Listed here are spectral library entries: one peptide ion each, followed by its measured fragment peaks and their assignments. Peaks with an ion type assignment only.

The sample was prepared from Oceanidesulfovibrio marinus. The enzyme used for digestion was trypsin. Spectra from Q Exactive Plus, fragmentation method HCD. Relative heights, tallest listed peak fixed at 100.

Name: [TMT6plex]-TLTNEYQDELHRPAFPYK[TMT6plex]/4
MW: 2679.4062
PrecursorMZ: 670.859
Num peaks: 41
101.071 10 immonium Q
102.055 24 immonium E
110.071 17 immonium H
120.081 7 immonium F
136.075 100 immonium Y
169.097 5 int. PA
230.170 61 cleaved tag
244.093 12 int. NE
245.077 4 int. DE
318.699 29 y3(2+)
331.217 6 b1
376.275 43 y1
392.234 4 y4(2+)
407.155 5 int. NEY
415.574 4 y8(3+)
444.301 19 b2
527.339 5 b3-18
539.338 17 y2
545.350 23 b3
554.329 19 y7(2+)
622.858 31 y8(2+)
631.666 5 y13(3+)
633.323 4 b14(3+)
633.660 5 b14(3+)+i
636.392 38 y3
659.393 31 b4
666.595 9 prec-17(4+)
679.400 23 y9(2+)
682.349 5 b15(3+)
734.916 5 y10-18(2+)
735.416 8 y10-18(2+)+i
743.922 24 y10(2+)
760.440 11 a5
788.434 73 b5
801.435 64 y11(2+)
856.458 9 y12-18(2+)
856.950 20 y12-17(2+)
865.463 38 y12(2+)
946.994 11 y13(2+)
951.502 13 b6
1023.017 6 b15(2+)
ID confidence: 0.99